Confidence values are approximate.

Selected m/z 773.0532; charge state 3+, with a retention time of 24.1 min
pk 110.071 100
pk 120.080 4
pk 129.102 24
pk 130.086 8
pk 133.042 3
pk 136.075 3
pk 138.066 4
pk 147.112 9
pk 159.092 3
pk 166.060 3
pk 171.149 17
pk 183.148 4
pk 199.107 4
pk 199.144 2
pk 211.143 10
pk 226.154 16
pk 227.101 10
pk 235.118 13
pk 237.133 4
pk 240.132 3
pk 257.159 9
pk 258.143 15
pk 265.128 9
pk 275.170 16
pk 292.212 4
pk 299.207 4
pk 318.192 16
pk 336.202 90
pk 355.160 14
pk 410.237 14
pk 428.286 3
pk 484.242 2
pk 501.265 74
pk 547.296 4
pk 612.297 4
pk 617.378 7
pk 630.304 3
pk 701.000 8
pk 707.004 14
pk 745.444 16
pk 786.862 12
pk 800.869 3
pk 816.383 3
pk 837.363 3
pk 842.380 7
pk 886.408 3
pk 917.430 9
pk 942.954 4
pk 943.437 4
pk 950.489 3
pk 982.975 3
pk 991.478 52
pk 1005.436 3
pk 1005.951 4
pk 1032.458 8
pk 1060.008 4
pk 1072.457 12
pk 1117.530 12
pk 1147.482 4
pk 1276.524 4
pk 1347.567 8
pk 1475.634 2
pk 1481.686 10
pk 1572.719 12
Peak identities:
147.112 → y1 +K
275.170 → y2 +Q
501.265 → y4 +PE
630.304 → y5 +E
816.383 → y6 +W
917.430 → y7 +T
1032.458 → y8 +D
1147.482 → y9 +D
1276.524 → y10 +E
1347.567 → y11 +A
1572.719 → y13 +PK
786.862 → y13²⁺
886.408 → y15²⁺ +AQ
942.954 → y16²⁺ +L
991.478 → y17²⁺ +P
1060.008 → y18²⁺ +H
707.004 → y18³⁺
199.144 → b2 +VV
336.202 → b3 +H
617.378 → b6 +PLA
745.444 → b7 +Q
129.102 → y1-H2O
130.086 → y1-NH3
257.159 → y2-H2O
258.143 → y2-NH3
484.242 → y4-NH3
612.297 → y5-H2O
842.380 → y14-NH3²⁺
982.975 → y17-NH3²⁺
318.192 → b3-H2O
171.149 → a2
183.148 → internal PL-CO
199.107 → internal EP-CO
211.143 → internal PL
226.154 → internal PK
227.101 → internal EP
235.118 → internal HP
237.133 → internal VH
355.160 → internal PEQ
410.237 → internal PLAQ
110.071 → imm(H)
159.092 → imm(W)
Likeliest peptide: VVHPLAQPKAEDDTWEPEQK, probability 0.99
Monoisotopic mass: 2316.1386 Da
Mass error: -0.4 ppm
Explained intensity: 86%
Bonds covered: 16 of 19
Protein's organism: Homo sapiens
Precursor neutral mass: 2316.138 Da
Residues the ladder does not order: P8-K9, P17-E18

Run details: Organism: Homo sapiens. Spectra were acquired by HCD fragmentation.